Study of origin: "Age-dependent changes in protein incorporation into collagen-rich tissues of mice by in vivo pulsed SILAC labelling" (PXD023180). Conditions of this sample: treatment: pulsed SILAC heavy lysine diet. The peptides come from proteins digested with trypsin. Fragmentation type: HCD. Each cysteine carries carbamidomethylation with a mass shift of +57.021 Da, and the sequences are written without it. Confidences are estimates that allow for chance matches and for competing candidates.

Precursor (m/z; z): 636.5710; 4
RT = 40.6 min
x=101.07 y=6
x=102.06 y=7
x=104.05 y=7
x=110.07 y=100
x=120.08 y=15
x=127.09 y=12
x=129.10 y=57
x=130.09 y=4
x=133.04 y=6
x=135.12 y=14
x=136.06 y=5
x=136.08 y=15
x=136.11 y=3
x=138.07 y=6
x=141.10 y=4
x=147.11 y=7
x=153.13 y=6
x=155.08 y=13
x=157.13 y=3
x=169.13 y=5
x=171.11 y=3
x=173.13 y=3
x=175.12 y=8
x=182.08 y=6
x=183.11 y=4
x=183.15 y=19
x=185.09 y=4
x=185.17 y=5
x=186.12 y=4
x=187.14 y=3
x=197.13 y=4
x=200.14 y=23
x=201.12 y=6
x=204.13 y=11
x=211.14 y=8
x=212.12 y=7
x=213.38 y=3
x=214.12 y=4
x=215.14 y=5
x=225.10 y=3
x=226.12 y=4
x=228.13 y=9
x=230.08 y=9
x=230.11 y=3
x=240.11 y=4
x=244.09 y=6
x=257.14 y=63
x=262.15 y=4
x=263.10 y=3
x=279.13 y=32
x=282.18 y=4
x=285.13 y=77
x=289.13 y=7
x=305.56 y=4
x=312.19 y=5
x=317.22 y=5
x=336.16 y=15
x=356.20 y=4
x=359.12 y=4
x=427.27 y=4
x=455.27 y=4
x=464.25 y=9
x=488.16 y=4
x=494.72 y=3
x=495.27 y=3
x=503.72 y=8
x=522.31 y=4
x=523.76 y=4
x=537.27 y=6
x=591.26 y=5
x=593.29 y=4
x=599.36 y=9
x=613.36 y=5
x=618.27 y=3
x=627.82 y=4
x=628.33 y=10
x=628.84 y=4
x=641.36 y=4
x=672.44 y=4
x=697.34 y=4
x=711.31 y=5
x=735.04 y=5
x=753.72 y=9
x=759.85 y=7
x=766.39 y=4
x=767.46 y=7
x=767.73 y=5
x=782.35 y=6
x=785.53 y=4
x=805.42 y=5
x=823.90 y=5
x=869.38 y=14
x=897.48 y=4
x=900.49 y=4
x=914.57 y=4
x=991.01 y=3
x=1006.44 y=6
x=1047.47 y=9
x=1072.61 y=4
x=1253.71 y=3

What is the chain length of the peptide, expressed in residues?
23 residues long.

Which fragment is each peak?
182.08 -> y1 | 279.13 -> y2 | 336.16 -> y3 | 464.25 -> y4 | 711.31 -> y6 | 782.35 -> y7 | 869.38 -> y8 | 1006.44 -> y9 | 503.72 -> y9²⁺ | 759.85 -> y14²⁺ | 823.90 -> y15²⁺ | 753.72 -> y21³⁺ | 285.13 -> b2 | 495.27 -> b4 | 897.48 -> b8 | 494.72 -> y9-H2O²⁺ | 766.39 -> b7-H2O | 257.14 -> a2 | 127.09 -> internal GP-CO | 155.08 -> internal GP | 183.15 -> internal PL-CO | 186.12 -> internal KG | 187.14 -> internal LT-CO | 197.13 -> internal LT-H2O | 200.14 -> internal LN-CO | 211.14 -> internal PL | 215.14 -> internal LT | 225.10 -> internal HS | 228.13 -> internal LN | 289.13 -> internal CK | 312.19 -> internal PLT | 613.36 -> internal PLTSTL | 110.07 -> imm H | 120.08 -> imm F | 133.04 -> imm C(cam) | 136.08 -> imm Y

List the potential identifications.
- HFPLTSTLKGDLNIHSASCKGPY (prob. 99%)

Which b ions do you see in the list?
b2, b4 and b8.

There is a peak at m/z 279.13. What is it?
That's y2 at m/z 279.13, in other words the last 2 residues (PY), charge 1+.

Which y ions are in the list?
y1, y2, y3, y4, y6, y7, y8, y9, y14, y15 and y21.